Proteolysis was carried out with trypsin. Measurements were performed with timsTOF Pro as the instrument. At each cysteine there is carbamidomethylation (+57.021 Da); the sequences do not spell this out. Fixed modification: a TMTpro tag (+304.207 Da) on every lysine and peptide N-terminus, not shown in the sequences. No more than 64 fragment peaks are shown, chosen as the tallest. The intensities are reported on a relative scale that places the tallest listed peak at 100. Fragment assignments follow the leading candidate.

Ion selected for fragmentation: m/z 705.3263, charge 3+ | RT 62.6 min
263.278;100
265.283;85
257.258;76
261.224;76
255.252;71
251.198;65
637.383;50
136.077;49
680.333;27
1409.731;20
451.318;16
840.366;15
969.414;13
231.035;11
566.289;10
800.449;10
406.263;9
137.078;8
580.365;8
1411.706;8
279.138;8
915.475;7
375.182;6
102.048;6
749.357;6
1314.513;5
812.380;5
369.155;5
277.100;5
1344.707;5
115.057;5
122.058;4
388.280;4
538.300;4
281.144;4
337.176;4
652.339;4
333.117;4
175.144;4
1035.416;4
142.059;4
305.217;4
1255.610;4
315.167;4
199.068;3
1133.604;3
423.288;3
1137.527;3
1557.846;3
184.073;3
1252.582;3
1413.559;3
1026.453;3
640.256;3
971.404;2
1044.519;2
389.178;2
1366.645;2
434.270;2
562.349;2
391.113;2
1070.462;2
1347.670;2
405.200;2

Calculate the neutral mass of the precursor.
With 1.00728 as the proton mass, (m/z − 1.00728) × 3 = 2112.957 Da.

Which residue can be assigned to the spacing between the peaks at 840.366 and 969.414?
Delta = 129.048; match: glutamate (E) (residue mass 129.043).

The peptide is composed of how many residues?
The peptide has 12 residues.

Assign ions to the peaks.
{"y1 +K": 451.318, "y2 +E": 580.365, "y3 +G": 637.383, "y4 +Y": 800.449, "y5 +D": 915.475, "y6 +E": 1044.519, "b1 +T": 406.263, "b2 +C": 566.289, "b3 +N": 680.333, "b4 +C": 840.366, "b5 +E": 969.414, "b6 +T": 1070.462, "b8 +ED": 1314.513, "y2-H2O": 562.349, "a2": 538.300, "a3": 652.339, "immonium Y": 136.077, "tag ion": 305.217}

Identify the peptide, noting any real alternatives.
TCNCETEDYGEK
Match probability: 99%

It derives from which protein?
Heterogeneous nuclear ribonucleoprotein U (Hnrnpu, A0A8C2MT42), residues 379 to 390 (shared; other genes: 1).